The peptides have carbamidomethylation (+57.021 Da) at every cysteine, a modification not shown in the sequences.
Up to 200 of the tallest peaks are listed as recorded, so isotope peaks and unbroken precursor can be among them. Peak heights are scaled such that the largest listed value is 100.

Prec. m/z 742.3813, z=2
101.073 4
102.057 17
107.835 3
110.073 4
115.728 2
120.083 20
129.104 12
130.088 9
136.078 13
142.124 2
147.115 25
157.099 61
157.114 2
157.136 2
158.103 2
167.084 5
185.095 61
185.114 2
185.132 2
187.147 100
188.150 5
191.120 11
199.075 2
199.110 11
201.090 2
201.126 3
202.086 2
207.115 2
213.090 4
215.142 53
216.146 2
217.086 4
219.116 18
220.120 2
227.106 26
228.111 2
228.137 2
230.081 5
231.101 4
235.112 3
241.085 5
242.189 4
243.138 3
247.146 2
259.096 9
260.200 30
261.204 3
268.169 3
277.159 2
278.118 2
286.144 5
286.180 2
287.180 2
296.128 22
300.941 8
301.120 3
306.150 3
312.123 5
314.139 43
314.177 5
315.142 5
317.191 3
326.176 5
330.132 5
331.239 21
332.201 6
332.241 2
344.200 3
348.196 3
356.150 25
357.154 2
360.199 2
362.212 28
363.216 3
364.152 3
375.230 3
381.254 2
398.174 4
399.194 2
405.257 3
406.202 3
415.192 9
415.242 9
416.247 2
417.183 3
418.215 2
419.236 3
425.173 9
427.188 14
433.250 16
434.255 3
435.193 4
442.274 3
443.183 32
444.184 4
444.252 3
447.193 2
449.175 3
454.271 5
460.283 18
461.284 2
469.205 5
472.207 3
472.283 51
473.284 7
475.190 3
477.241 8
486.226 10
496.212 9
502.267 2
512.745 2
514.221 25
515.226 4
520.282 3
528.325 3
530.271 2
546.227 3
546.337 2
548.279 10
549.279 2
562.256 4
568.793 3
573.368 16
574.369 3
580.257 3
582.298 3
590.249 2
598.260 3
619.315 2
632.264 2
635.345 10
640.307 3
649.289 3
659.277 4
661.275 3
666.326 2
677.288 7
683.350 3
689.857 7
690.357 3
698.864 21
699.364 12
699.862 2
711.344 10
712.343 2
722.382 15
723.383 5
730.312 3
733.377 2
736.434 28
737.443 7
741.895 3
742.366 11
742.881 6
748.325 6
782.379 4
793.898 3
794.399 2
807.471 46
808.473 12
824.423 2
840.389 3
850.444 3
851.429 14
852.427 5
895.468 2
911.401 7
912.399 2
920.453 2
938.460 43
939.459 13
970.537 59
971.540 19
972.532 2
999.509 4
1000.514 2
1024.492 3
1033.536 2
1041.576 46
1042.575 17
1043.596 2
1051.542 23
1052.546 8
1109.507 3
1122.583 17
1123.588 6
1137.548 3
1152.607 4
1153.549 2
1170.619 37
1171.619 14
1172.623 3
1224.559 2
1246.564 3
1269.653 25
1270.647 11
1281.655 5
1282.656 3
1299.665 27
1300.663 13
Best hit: SPEEAYAYLEALK
Probability: 0.99
Modified residues: none | Elemental formula: C68H102N14O23 | Monoisotopic mass: 1482.7242 Da | Intensity explained: 59% | Bond coverage: 12 of 12 | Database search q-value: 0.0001 | Source protein: Aspartyl/glutamyl-tRNA(Asn/Gln) amidotransferase subunit B (gatB, A0A2R7ZYQ8) | Protein positions: 160-172 | Measured neutral mass: 1482.748 Da | Stretches of unproven order: none
Interpreted peaks: 147.115 y(1), 260.200 y(2), 331.239 y(3), 460.283 y(4), 573.368 y(5), 736.434 y(6), 807.471 y(7), 970.537 y(8), 1041.576 y(9), 1170.619 y(10), 1299.665 y(11), 698.864 y(12)²⁺, 185.095 b(2), 314.139 b(3), 443.183 b(4), 514.221 b(5), 677.288 b(6), 748.325 b(7), 1224.559 b(11), 129.104 y(1)-H2O, 130.088 y(1)-NH3, 242.189 y(2)-H2O, 442.274 y(4)-H2O, 1152.607 y(10)-H2O, 1281.655 y(11)-H2O, 689.857 y(12)-H2O²⁺, 167.084 b(2)-H2O, 296.128 b(3)-H2O, 425.173 b(4)-H2O, 496.212 b(5)-H2O, 659.277 b(6)-H2O, 730.312 b(7)-H2O, 157.099 a(2), 286.144 a(3), 486.226 a(5), 649.289 a(6), 733.377 precursor-H2O²⁺, 157.136 internal AL-CO, 185.132 internal AL, 199.110 internal PE-CO, 201.090 internal EA, 207.115 internal AY-CO, 215.142 internal LE-CO, 227.106 internal PE, 231.101 internal EE-CO, 235.112 internal AY, 241.085 internal EE-H2O, 243.138 internal LE, 259.096 internal EE, 277.159 internal YL, 306.150 internal AYA, 312.123 internal EEA-H2O, 314.177 internal LEA, 330.132 internal EEA, 348.196 internal AYL, 356.150 internal PEE, 398.174 internal YAY, 406.202 internal YLE, 427.188 internal PEEA, 435.193 internal EAYA, 477.241 internal AYLE, 102.057 immonium E, 136.078 immonium Y, 158.103 a(2) 13C, 216.146 internal LE-CO 13C, 228.111 internal PE 13C, 261.204 y(2) 13C, 315.142 b(3) 13C, 332.241 y(3) 13C, 357.154 internal PEE 13C, 444.184 b(4) 13C, 461.284 y(4) 13C, 515.226 b(5) 13C, 574.369 y(5) 13C, 690.357 y(12)-H2O²⁺ 13C, 699.364 y(12)²⁺ 13C, 699.862 y(12)²⁺ 13C2, 737.443 y(6) 13C, 808.473 y(7) 13C, 971.540 y(8) 13C, 1042.575 y(9) 13C, 1171.619 y(10) 13C, 1172.623 y(10) 13C2, 1282.656 y(11)-H2O 13C, 1300.663 y(11) 13C

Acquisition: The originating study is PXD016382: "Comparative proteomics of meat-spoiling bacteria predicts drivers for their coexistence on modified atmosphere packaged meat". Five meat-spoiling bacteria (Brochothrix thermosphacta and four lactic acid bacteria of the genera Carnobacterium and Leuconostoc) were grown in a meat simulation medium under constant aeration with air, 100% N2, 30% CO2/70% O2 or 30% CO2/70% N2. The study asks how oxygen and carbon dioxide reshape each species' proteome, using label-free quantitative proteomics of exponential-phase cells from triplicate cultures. Experimental condition: material: bacterial cells; medium: meat simulation medium; time: exponential growth phase. Protease: trypsin. Fragment spectra were generated by HCD and measured on Q Exactive HF-X.